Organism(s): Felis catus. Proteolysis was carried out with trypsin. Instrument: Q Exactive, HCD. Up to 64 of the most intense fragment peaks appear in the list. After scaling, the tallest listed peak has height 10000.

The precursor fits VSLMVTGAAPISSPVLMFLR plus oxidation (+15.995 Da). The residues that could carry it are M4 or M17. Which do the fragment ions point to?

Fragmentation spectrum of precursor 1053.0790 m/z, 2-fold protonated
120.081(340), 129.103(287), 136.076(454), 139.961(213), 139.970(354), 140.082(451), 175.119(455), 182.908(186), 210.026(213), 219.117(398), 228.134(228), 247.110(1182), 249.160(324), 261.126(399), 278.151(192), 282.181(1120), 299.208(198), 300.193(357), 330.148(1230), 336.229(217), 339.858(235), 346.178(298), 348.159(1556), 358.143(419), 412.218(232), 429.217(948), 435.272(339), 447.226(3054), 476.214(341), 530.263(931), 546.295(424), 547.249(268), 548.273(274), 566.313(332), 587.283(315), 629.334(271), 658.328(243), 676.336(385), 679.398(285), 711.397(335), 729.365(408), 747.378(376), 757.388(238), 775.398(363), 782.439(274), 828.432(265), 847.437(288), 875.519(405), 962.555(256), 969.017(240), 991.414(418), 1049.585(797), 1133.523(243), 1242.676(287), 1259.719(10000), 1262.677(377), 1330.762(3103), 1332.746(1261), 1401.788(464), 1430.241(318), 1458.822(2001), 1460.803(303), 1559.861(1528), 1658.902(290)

The modification is on M4: VSLM(+15.99)VTGAAPISSPVLMFLR. b4 at 447.226, y11 at 1259.719 and y12 at 1330.762 will fit M4 but will not fit M17.

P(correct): 99%
Fragment matches:
m/z 120.081: immonium F
m/z 175.119: y1
m/z 219.117: int(M(+15.99)V-CO)
m/z 247.110: int(M(+15.99)V)
m/z 261.126: int(LM(+15.99))
m/z 282.181: b3-H2O
m/z 300.193: b3
m/z 330.148: int(SLM(+15.99)-H2O)
m/z 348.159: int(SLM(+15.99))
m/z 429.217: b4-H2O
m/z 435.272: y3
m/z 447.226: b4
m/z 546.295: b5
m/z 566.313: y4
m/z 629.334: b6-H2O
m/z 679.398: y5
m/z 757.388: b8-H2O
m/z 775.398: b8
m/z 782.439: b9-CH4SO
m/z 828.432: b9-H2O
m/z 875.519: y7
m/z 962.555: y8
m/z 1049.585: y9
m/z 1242.676: y11-NH3
m/z 1259.719: y11
m/z 1330.762: y12
m/z 1401.788: y13
m/z 1458.822: y14
m/z 1559.861: y15